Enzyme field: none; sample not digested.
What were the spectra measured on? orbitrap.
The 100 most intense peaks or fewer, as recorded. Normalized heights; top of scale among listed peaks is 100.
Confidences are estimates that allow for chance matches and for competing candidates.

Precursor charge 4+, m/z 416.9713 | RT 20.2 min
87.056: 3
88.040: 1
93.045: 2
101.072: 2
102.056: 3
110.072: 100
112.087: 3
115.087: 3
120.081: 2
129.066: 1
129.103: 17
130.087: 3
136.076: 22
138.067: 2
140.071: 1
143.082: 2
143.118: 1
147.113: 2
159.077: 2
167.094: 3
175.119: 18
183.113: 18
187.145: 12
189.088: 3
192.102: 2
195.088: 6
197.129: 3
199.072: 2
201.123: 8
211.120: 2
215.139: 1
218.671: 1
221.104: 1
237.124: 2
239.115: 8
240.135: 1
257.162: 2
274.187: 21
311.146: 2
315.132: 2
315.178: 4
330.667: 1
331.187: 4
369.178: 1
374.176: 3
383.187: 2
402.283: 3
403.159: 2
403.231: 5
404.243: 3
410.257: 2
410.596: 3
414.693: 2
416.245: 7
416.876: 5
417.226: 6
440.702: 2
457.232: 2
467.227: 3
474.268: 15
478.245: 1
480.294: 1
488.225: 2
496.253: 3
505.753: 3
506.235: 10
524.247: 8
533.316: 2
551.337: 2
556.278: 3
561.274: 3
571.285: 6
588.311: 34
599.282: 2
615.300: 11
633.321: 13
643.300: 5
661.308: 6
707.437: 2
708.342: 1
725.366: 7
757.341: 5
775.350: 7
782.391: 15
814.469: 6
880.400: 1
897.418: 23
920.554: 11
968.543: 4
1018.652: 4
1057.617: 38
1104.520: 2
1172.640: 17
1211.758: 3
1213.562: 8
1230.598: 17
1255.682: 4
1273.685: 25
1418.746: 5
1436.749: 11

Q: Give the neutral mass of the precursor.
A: 1663.856 Da; that is (m/z − 1.00728) times 4.

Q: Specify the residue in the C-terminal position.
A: R, arginine.

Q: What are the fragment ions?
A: 175.119 y1 +R, 707.437 y6, 920.554 y8 +GR, 1057.617 y9 +H, 1172.640 y10 +D, 1273.685 y11 +T, 1436.749 y12 +Y, 1255.682 y11-H2O, 1418.746 y12-H2O, 374.176 b3-H2O, 102.056 a1, 201.123 a2, 533.316 internal-PGKIH, 88.040 imm D, 110.072 imm H, 112.087 imm R-NH3, 136.076 imm Y

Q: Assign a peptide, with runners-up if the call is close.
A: EVYTDHGRPGKIHR, probability 0.99

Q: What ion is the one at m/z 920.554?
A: Identity of m/z 920.554: y8 - the last 8 residues (GRPGKIHR), charge 1+.

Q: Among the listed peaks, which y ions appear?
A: y1, y6, y8, y9, y10, y11 and y12.